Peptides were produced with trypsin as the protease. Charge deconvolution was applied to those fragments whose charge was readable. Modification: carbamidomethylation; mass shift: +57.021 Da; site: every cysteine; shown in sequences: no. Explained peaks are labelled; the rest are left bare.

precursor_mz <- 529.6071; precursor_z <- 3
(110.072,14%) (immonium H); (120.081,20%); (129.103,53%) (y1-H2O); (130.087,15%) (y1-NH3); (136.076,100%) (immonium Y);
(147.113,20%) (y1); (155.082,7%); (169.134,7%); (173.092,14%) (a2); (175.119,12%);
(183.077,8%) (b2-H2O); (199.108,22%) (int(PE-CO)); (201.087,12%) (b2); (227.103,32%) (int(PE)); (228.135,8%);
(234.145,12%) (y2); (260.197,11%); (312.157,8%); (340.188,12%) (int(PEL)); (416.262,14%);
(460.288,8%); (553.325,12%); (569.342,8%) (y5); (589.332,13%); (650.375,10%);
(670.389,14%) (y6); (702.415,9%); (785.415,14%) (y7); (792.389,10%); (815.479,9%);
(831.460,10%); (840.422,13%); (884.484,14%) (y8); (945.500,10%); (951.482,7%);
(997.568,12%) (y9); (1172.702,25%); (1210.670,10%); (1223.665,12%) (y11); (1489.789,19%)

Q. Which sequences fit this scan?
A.
  EAYPELVDTHVVSK [0.99]